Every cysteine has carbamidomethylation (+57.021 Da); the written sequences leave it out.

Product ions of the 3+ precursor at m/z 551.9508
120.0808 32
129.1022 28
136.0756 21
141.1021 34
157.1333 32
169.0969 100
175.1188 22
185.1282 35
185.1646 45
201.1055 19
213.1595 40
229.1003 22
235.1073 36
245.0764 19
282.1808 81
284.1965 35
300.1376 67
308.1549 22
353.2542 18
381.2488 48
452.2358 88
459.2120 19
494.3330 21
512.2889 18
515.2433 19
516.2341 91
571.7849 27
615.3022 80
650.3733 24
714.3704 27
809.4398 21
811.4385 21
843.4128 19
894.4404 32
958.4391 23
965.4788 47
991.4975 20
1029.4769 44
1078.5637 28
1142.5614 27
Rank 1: MPAIVLADEVVGHM(ox)R
Match probability: 0.99
Alternatives: none
Mods: oxidation on M14
Theoretical neutral mass: 1652.8378 Da
Protein's organism: Coprothermobacter proteolyticus
Fragment assignments: 175.1188 y1+, 201.1055 a2+, 229.1003 b2+, 282.1808 PAI internal, 284.1965 AIV internal, 300.1376 b3+, 308.1549 y5++, 381.2488 PAIV internal, 452.2358 y4-CH4SO+, 459.2120 y3+, 494.3330 PAIVL internal, 512.2889 b5+, 515.2433 y9++, 516.2341 y4+, 571.7849 y10++, 615.3022 y5+, 650.3733 y6-CH4SO+, 714.3704 y6+, 811.4385 b8+, 843.4128 y7+, 894.4404 y8-CH4SO+, 958.4391 y8+, 965.4788 y9-CH4SO+, 1029.4769 y9+, 1078.5637 y10-CH4SO+, 1142.5614 y10+

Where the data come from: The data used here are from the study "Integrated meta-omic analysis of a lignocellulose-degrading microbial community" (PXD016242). Experimental condition: organism: SEM1b microbial consortium (Ruminiclostridium thermocellum, Coprothermobacter proteolyticus, Methanothermobacter thermautotrophicus and others); material: cells from culture; medium: spruce cellulose medium; time: 18 h. The proteins had been digested by trypsin. MS2 spectra: HCD, acquired on Q Exactive.